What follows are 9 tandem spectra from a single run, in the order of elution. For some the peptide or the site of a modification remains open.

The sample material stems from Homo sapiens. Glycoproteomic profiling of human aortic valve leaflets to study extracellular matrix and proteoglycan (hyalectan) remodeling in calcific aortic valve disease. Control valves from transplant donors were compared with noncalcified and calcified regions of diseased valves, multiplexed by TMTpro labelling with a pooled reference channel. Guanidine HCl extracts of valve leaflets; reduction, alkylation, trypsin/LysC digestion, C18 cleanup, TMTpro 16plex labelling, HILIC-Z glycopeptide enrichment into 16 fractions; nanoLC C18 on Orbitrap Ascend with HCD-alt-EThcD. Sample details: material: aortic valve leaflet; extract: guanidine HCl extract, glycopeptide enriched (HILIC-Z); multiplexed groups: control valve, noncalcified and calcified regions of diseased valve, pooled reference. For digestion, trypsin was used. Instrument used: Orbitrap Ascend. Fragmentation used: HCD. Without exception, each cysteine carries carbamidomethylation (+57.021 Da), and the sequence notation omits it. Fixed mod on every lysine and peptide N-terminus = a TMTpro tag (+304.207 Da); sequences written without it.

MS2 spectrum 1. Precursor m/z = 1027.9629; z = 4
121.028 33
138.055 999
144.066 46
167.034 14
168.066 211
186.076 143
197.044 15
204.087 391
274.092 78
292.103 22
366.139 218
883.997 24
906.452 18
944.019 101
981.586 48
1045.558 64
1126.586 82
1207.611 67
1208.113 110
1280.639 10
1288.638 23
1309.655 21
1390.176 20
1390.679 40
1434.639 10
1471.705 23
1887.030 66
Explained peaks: none made
Possible peptides: no reliable match

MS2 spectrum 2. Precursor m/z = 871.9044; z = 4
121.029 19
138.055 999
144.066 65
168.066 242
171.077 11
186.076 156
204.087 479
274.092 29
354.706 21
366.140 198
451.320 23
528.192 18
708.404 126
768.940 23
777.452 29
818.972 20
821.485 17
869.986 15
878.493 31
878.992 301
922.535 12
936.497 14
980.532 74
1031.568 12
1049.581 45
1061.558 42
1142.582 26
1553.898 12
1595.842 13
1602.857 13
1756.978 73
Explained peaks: 451.320 y1, 708.404 y3, 354.706 y3²⁺, 821.485 y4, 922.535 y5, 138.055 ox HexNAc fragment, 144.066 ox HexNAc fragment, 168.066 ox HexNAc-2H2O, 186.076 ox HexNAc-H2O, 204.087 ox HexNAc, 366.140 ox HexHexNAc, 528.192 ox Hex2HexNAc, 777.452 Y0²⁺, 878.992 Y1²⁺, 980.532 Y2²⁺, 1061.558 Y3²⁺, 1142.582 Y4²⁺, 1553.898 Y0, 1756.978 Y1
Possible peptides:
1. GGNVTLPCK carrying about 1931 Da of N-glycan of unsettled composition, 90%

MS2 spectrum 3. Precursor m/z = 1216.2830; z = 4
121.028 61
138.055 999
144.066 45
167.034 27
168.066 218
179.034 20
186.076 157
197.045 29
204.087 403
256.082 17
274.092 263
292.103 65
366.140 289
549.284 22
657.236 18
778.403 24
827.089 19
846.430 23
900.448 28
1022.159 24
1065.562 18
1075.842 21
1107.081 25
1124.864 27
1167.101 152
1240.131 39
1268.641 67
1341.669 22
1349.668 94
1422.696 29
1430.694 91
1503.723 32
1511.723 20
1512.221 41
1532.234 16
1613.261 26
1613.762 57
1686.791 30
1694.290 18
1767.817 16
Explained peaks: none made
Possible peptides: no confident match

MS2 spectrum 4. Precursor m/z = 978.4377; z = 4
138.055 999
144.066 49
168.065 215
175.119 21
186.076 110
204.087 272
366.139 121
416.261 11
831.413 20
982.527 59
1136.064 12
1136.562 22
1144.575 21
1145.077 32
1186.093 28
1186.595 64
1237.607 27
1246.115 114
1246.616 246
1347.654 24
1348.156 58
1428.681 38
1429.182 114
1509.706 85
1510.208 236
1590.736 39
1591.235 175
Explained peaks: none made
Possible peptides: unknown

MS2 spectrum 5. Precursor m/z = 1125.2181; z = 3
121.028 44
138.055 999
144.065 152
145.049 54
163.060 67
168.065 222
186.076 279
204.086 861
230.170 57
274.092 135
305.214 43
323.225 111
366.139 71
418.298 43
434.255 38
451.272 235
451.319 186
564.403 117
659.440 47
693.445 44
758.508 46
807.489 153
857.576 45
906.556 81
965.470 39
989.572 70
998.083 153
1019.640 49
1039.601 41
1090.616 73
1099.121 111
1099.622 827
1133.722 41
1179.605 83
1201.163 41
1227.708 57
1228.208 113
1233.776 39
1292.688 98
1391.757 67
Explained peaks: 451.319 y1, 564.403 y2, 693.445 y3, 807.489 y4, 906.556 y5, 1019.640 y6, 1233.776 y8, 434.255 b1, 138.055 ox HexNAc fragment, 144.065 ox HexNAc fragment, 168.065 ox HexNAc-2H2O, 186.076 ox HexNAc-H2O, 204.086 ox HexNAc, 366.139 ox HexHexNAc, 998.083 Y0²⁺, 1099.622 Y1²⁺, 1201.163 Y2²⁺, 305.214 intact tag
Possible peptides:
1. EVNDTLLVNELK, glycosylated (about 1378 Da of glycan, composition uncertain), 90%

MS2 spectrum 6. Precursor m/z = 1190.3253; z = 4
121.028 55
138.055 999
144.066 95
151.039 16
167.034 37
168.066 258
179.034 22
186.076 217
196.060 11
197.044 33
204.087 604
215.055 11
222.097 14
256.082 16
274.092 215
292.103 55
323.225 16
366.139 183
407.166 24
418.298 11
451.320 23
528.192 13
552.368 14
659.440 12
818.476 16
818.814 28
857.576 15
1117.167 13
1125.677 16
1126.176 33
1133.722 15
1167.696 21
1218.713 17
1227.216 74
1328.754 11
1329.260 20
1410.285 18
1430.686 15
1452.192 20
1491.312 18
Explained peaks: 451.320 y1, 552.368 y2, 418.298 b1, 659.440 b3, 857.576 b5, 1133.722 b7, 138.055 ox HexNAc fragment, 144.066 ox HexNAc fragment, 168.066 ox HexNAc-2H2O, 186.076 ox HexNAc-H2O, 204.087 ox HexNAc, 366.139 ox HexHexNAc, 528.192 ox Hex2HexNAc, 818.476 Y1³⁺, 1125.677 Y0²⁺, 1227.216 Y1²⁺, 1328.754 Y2²⁺, 818.814 Y1³⁺ isotope, 1126.176 Y0²⁺ isotope, 1329.260 Y2²⁺ isotope
Possible peptides:
1. LLQVVYLHSNNITK, glycosylated (about 2508 Da of glycan, composition uncertain), 90%

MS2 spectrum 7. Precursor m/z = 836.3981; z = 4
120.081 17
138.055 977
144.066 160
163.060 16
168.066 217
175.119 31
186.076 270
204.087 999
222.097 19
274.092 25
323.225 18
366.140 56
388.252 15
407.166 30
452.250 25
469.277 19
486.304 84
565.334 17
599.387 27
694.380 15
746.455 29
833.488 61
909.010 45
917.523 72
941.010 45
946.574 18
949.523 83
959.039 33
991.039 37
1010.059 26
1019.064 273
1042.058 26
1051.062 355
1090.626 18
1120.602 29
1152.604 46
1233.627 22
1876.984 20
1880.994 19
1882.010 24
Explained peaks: 175.119 y1, 486.304 y4, 599.387 y5, 746.455 y6, 833.488 y7, 946.574 y8, 1090.626 y10, 452.250 b1, 565.334 b2, 694.380 b3, 469.277 y4-NH3, 138.055 ox HexNAc fragment, 144.066 ox HexNAc fragment, 168.066 ox HexNAc-2H2O, 186.076 ox HexNAc-H2O, 204.087 ox HexNAc, 366.140 ox HexHexNAc, 949.523 Y0²⁺, 1051.062 Y1²⁺, 1233.627 Y3²⁺, 120.081 Imm-F
Possible peptides:
1. M(+15.99)IEN(+1444.53)GSLSFLPTLR, 90%

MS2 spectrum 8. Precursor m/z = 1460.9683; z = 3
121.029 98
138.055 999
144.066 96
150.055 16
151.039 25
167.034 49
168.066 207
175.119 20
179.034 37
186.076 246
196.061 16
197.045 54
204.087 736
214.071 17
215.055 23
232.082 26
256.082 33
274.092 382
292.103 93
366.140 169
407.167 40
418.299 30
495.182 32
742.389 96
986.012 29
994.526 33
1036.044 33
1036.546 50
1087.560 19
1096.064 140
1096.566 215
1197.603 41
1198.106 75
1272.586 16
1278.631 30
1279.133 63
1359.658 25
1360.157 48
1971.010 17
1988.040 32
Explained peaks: 175.119 y1, 742.389 y5, 1272.586 y10, 418.299 b1, 138.055 ox HexNAc fragment, 144.066 ox HexNAc fragment, 168.066 ox HexNAc-2H2O, 186.076 ox HexNAc-H2O, 204.087 ox HexNAc, 274.092 ox NeuAc-H2O, 292.103 ox NeuAc, 366.140 ox HexHexNAc, 994.526 Y0²⁺, 1096.064 Y1²⁺, 1197.603 Y2²⁺, 1278.631 Y3²⁺, 1359.658 Y4²⁺, 1988.040 Y0, 1096.566 Y1²⁺ isotope, 1198.106 Y2²⁺ isotope, 1279.133 Y3²⁺ isotope, 1360.157 Y4²⁺ isotope
Possible peptides:
1. LANLTQGEDQYYLR plus an N-glycan near 2393 Da; its composition is open, 90%

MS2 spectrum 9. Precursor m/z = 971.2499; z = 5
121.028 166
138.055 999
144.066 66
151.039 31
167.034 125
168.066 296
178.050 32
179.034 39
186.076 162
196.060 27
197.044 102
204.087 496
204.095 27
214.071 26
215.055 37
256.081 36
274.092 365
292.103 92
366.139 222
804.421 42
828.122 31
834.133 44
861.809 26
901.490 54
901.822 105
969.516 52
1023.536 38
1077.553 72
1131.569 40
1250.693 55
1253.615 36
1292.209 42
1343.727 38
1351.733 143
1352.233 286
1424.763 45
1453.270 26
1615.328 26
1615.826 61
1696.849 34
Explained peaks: none made
Possible peptides: none found